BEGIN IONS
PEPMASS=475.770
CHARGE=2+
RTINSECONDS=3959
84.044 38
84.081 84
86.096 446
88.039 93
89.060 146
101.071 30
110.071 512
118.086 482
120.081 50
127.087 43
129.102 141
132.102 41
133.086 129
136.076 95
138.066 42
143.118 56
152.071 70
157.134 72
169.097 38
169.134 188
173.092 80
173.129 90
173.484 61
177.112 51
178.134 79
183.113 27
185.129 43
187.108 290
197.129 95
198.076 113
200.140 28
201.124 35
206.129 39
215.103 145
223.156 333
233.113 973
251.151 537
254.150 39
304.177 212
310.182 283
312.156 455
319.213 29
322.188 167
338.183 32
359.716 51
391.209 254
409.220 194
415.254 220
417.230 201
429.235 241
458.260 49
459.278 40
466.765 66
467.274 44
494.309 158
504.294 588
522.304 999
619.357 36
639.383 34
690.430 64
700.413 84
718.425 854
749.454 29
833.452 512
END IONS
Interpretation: HLASLPVDV
Reliability: 99%
Molecular formula: C43H71N11O13; Calculated monoisotopic mass: 949.5233 Da; Matched intensity: 81%; Bond coverage: 7 of 8; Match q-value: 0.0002; Taxon: Homo sapiens; Neutral mass: 949.525 Da
Peak assignments: y1 = 118.086; y2 = 233.113; y4 = 429.235; b2 = 251.151; b3 = 322.188; b4 = 409.220; b5 = 522.304; b6 = 619.357; b6^2 = 310.182; b7 = 718.425; b7^2 = 359.716; b8 = 833.452; b8^2 = 417.230; y2-H2O = 215.103; b3-H2O = 304.177; b4-H2O = 391.209; b5-H2O = 504.294; b7-H2O = 700.413; a2 = 223.156; a5 = 494.309; a7 = 690.430; parent-H2O^2 = 466.765; internal LA-CO = 157.134; internal PV-CO = 169.134; internal SL-CO = 173.129; internal SL-H2O = 183.113; internal LA = 185.129; internal PV = 197.129; internal SL = 201.124; internal PVD = 312.156; imm(L/I) = 86.096; imm(D) = 88.039; imm(H) = 110.071

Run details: The origin of the sample is Homo sapiens. Experimental condition: run type: fraction series; strain: SK-N-MC expressing HLA-A*02:01; material: cells; health: Ewing sarcoma; treatment: interferon gamma; dose: 100 IU/mL; time: 24 h; extract: HLA class I peptides (bb7.2 immunoprecipitation); fraction: 1. A protease was not used on the sample before the peptides were measured. Mass spectrometer Orbitrap Fusion, fragmentation HCD.